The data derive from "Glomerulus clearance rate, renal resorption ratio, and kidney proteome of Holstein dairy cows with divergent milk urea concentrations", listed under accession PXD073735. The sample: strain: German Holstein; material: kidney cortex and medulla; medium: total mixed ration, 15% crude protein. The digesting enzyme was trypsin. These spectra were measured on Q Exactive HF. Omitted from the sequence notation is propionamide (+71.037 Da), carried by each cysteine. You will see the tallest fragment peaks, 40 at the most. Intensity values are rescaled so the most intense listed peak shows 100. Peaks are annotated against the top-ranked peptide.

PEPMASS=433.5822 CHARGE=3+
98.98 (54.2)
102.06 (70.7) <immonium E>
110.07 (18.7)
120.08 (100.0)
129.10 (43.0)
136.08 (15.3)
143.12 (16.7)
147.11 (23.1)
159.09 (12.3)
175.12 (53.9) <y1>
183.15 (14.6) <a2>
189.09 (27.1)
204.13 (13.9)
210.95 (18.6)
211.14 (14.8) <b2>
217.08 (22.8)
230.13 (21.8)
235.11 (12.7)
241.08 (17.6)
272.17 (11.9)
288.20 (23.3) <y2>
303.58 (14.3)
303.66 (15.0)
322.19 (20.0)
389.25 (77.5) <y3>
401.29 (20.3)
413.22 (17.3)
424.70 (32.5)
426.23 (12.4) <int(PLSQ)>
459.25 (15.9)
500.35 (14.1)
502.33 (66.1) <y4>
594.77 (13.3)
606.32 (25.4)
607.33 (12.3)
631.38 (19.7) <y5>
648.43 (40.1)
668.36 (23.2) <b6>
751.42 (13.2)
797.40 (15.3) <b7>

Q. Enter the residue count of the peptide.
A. Length: 11 residues.

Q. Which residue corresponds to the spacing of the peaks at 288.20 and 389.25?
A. The peaks are 101.05 apart, matching threonine (T) with residue mass 101.05.

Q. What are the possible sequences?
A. IPLSQEEITLR (0.99)

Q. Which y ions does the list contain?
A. y1, y2, y3, y4 and y5.

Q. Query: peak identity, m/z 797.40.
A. The peak at m/z 797.40 belongs to b7, i.e. the first 7 residues (IPLSQEE), charge 1+.

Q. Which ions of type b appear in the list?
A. b2, b6 and b7.

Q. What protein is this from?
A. Methylcrotonoyl-CoA carboxylase subunit alpha, mitochondrial (MCCC1, E1BGC1), residues 392 to 402.